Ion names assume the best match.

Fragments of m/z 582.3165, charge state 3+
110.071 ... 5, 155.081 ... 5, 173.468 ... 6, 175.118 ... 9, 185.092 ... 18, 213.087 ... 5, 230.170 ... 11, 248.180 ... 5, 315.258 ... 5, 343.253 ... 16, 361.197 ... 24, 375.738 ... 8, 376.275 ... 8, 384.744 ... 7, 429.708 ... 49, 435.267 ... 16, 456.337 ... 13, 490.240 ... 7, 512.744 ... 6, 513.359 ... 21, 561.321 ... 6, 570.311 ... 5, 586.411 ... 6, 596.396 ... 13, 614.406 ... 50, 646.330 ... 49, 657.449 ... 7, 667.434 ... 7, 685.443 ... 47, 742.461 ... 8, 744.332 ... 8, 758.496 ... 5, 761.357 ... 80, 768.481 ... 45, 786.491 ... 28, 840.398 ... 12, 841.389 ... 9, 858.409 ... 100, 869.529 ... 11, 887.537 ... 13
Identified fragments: 175.118 = y1+ +R | 361.197 = y2+ +W | 490.240 = y3+ +E | 646.330 = y5+ +GV | 761.357 = y6+ +N(+0.98) | 858.409 = y7+ +P | 429.708 = y7++ | 343.253 = b1+ +(+229.16)-I | 456.337 = b2+ +L | 513.359 = b3+ +G | 614.406 = b4+ +T | 685.443 = b5+ +A | 786.491 = b6+ +T | 887.537 = b7+ +T | 744.332 = y6-NH3+ | 840.398 = y7-H2O+ | 841.389 = y7-NH3+ | 596.396 = b4-H2O+ | 667.434 = b5-H2O+ | 768.481 = b6-H2O+ | 869.529 = b7-H2O+ | 315.258 = a1+ | 586.411 = a4+ | 657.449 = a5+ | 758.496 = a6+ | 185.092 = PN(+0.98)-CO internal | 213.087 = PN(+0.98) internal | 230.170 = tag ion
Proposed sequence: (+229.16)-ILGTATTPN(+0.98)GVEWR
Posterior probability: 99%
Other possibilities: nothing close
Chemical formula: C75[13C]4H126N19[15N]O24
Calculated monoisotopic mass: 1743.9358 Da
Precursor error: -4.7 ppm
Explained intensity: 89%
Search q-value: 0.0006
Source protein: Trehalose-6-phosphate synthase (CTHT_0019220, G0S308)
Position in protein: 226-239
Neutral mass: 1743.928 Da

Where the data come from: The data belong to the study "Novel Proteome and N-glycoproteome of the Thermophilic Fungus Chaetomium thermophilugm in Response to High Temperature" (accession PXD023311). Biological source: Thermochaetoides thermophila. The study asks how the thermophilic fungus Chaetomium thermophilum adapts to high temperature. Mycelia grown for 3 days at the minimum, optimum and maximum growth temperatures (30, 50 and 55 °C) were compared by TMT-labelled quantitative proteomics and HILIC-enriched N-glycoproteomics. Sample details: strain: CGMCC 3.17990; material: mycelium; medium: CCM medium; time: 3 days growth; temperature: 30, 50 and 55 °C mixed in one TMT set; fraction: 3. The protease here was trypsin. Acquisition: HCD on Q Exactive Plus.